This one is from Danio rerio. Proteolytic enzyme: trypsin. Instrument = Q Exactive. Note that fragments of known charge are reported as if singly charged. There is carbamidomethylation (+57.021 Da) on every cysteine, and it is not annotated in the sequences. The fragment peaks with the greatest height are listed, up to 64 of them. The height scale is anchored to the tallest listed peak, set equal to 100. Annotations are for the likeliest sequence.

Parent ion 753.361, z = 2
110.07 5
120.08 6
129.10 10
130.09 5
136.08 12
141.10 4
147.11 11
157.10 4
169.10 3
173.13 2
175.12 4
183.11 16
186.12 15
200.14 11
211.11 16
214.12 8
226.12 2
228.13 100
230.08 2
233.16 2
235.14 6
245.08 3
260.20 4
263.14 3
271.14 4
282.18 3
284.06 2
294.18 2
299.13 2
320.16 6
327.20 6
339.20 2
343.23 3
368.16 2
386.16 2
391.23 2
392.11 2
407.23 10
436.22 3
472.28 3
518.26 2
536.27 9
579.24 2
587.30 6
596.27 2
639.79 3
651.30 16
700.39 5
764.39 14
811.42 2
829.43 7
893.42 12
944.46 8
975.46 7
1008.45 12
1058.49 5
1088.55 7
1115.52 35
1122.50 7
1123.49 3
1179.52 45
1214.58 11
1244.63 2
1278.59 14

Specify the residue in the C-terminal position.
Lysine, K.

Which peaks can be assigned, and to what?
147.11 is y1 | 260.20 is y2 | 407.23 is y3 | 536.27 is y4 | 651.30 is y5 | 764.39 is y6 | 893.42 is y7 | 1008.45 is y8 | 1122.50 is y9 | 1179.52 is y10 | 1278.59 is y11 | 639.79 is y11++ | 228.13 is b2 | 327.20 is b3 | 129.10 is y1-H2O | 130.09 is y1-NH3 | 343.23 is y3-CH4SO | 472.28 is y4-CH4SO | 518.26 is y4-H2O | 587.30 is y5-CH4SO | 700.39 is y6-CH4SO | 829.43 is y7-CH4SO | 944.46 is y8-CH4SO | 1115.52 is y10-CH4SO | 211.11 is b2-NH3 | 596.27 is b6-NH3 | 200.14 is a2 | 157.10 is internal-VG | 186.12 is internal-NV-CO | 214.12 is internal-NV | 230.08 is internal-ND | 245.08 is internal-DE | 271.14 is internal-NVG | 386.16 is internal-VGND | 392.11 is internal-DEM(ox)

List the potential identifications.
LNVGNDELDEM(ox)LK
How sure: 0.99

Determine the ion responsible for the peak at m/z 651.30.
Assignment for m/z 651.30: y5, i.e. the last 5 residues (DEMLK), charge 1+.

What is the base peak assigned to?
At m/z 228.13: b2, corresponding to the first 2 residues (LN), charge 1+.

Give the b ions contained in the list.
b2 and b3.

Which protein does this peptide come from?
Myosin regulatory light chain 10 (myl10, Q567X8), residues 58 to 70.